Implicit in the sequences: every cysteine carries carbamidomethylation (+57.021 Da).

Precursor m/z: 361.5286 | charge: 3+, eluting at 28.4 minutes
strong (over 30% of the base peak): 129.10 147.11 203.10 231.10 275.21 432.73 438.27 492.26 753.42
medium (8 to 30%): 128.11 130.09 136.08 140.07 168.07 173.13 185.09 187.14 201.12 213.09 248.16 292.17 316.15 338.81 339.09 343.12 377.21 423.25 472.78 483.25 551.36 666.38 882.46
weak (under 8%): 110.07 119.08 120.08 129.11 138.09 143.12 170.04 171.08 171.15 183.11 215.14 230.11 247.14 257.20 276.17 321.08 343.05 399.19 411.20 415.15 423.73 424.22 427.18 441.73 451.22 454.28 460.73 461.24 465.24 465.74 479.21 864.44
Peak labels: y1 +K = 147.11, y2 +K = 275.21, y3 +Y = 438.27, y4 +L = 551.36, y5 +D = 666.38, y6 +S = 753.42, y6++ = 377.21, y7 +Q[+0.9840] = 882.46, y7++ = 441.73, y8++ +T = 492.26, b2 +VT = 201.12, y1-H2O = 129.10, y1-NH3 = 130.09, y2-H2O = 257.20, y7-H2O = 864.44, y7-H2O++ = 432.73, y8-H2O++ = 483.25, b2-H2O = 183.11, b4-H2O = 399.19, a2 = 173.13, internal TQ[+0.9840]-CO = 203.10, internal TQ[+0.9840]-H2O = 213.09, internal TQ[+0.9840] = 231.10, internal YK = 292.17, internal SDL = 316.15, internal SDLY = 479.21, Y immonium = 136.08
Best match: VTQ[+0.9840]SDLYKK
Reliability: 0.99
Other candidates: -
Molecular formula: C48H79N11O17 | Precursor error: -1.4 ppm | Explained intensity: 76% | Bond coverage: 8 of 8 | Order taken from the database: none

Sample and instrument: Species of origin: Homo sapiens. The proteins underwent trypsin digestion. Ion dissociation was performed by HCD.